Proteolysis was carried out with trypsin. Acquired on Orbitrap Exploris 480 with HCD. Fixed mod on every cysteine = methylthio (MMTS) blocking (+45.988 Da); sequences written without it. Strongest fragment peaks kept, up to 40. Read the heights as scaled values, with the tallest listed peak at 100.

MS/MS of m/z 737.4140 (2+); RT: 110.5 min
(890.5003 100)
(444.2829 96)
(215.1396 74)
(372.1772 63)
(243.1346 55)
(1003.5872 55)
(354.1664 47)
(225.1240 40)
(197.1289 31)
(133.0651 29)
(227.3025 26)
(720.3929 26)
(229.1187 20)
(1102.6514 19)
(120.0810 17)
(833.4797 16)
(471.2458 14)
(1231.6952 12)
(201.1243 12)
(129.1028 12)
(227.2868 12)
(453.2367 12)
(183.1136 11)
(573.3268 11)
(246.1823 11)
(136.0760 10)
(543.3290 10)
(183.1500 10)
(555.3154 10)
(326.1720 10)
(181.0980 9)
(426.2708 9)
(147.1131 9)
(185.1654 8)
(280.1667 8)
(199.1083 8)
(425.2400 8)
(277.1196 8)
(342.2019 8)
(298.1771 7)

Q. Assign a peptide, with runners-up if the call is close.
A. ELEVLGLFEPTVK, probability 0.99

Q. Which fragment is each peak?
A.
120.08,imm F
129.10,y1-H2O
147.11,y1
181.10,internal-PT-H2O
183.11,internal-TV-H2O
199.11,internal-PT
201.12,internal-TV
215.14,a2
225.12,b2-H2O
229.12,internal-EV
243.13,b2
246.18,y2
277.12,internal-FE
280.17,internal-PTV-H2O
298.18,internal-PTV
342.20,internal-LEV
354.17,b3-H2O
372.18,b3
426.27,y4-H2O
444.28,y4
453.24,b4-H2O
471.25,b4
555.32,y5-H2O
573.33,y5
720.39,y6
833.48,y7
890.50,y8
1003.59,y9
1102.65,y10
1231.70,y11